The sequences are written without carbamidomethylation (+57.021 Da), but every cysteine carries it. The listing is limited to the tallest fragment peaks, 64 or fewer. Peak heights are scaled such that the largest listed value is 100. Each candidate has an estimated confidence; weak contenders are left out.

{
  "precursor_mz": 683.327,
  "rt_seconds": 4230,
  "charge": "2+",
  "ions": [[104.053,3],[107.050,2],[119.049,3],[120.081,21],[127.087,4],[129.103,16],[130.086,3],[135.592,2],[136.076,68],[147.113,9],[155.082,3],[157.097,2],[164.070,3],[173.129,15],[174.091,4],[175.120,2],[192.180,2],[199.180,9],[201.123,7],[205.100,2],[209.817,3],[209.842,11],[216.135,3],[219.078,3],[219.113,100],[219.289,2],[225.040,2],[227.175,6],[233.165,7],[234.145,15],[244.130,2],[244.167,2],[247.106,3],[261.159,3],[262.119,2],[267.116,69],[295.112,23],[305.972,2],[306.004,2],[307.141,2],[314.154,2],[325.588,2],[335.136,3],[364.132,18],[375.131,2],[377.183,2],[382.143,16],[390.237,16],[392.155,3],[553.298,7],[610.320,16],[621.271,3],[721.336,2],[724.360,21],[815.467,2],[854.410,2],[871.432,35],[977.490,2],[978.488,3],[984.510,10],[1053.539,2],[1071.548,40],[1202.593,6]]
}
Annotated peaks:
267.12 → a2
136.08 → immonium Y
1071.55 → y10
871.43 → y8
295.11 → b2
724.36 → y7
120.08 → immonium F
364.13 → b3-H2O
610.32 → y6
382.14 → b3
129.10 → y1-H2O
390.24 → y4
234.15 → y2
173.13 → int SL-CO
984.51 → y9
147.11 → y1
201.12 → int SL
233.17 → int LF-CO
553.30 → y5
1202.59 → y11
392.16 → int NGYG
216.14 → y2-H2O
219.08 → int MS
130.09 → y1-NH3
104.05 → immonium M
261.16 → int LF
335.14 → int NGY
1053.54 → y10-H2O
854.41 → y8-NH3
377.18 → int GYGV
157.10 → int GV
244.13 → int GVS
262.12 → int FN
Interpretation: YMSLFNGYGVSK (99%)
Modifications: none
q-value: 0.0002
From protein: Hydrolase (CD630_28640, Q183V0)
Position in protein: 105-116
Taxon: Clostridioides difficile
Residues whose order the peaks leave open: G9-V10

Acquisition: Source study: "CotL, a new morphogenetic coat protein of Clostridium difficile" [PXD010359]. Source species: Clostridioides difficile 630. Recorded for this sample: strain: 630; material: spores; extract: total spore proteins, urea 8 M. Digestion protease: trypsin. Fragmentation was carried out by HCD, with Q Exactive HF as the instrument.